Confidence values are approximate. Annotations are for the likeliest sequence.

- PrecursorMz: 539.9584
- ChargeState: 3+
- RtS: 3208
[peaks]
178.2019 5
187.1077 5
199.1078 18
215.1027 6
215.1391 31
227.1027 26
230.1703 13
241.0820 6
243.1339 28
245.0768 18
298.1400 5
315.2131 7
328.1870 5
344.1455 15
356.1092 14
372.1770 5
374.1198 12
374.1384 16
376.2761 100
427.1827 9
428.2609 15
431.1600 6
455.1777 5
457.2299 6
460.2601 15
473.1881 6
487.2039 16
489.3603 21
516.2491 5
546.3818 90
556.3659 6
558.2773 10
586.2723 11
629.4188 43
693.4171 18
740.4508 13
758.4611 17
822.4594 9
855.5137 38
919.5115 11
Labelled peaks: y1 +K(+229.16) 376.2761; y2 +I 489.3603; y3 +G 546.3818; y4 +M(+15.99) 693.4171; y5 +E 822.4594; y6 +P 919.5115; y6 2+ 460.2601; b2 +LE 243.1339; b3 +E 372.1770; b4 +D 487.2039; b5 +V 586.2723; y4-CH4SO 629.4188; y5-CH4SO 758.4611; y6-CH4SO 855.5137; y6-CH4SO 2+ 428.2609; a2 215.1391; a5 558.2773; internal DV-CO 187.1077; internal PE-CO 199.1078; internal DV 215.1027; internal PE 227.1027; internal ED 245.0768; internal DVL 328.1870; internal EDV 344.1455; internal EED-H2O 356.1092; internal EED 374.1198; internal PEM(+15.99) 374.1384; internal PEM(+15.99)G 431.1600; internal EDVL 457.2299; internal EEDV 473.1881; whole tag 230.1703
Best hit: LEEDVLPEM(+15.99)GIK(+229.16)
ID confidence: 99%
Modifications: oxidation on M9 and a TMT 6/10/11-plex tag on K12 | Elemental formula: C68[13C]4H121N14[15N]O24S | Theoretical neutral mass: 1616.8534 Da | Matched intensity: 91% | Bond coverage: 10 of 11 | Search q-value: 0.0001 | Protein match: Serine protease inhibitor A3K (Serpina3k, P07759) | Species: Mus musculus | Observed mass: 1616.853 Da

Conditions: Sample species: Mus musculus. Protein cleavage by trypsin. Instrument = Orbitrap Fusion Lumos; fragmentation = HCD.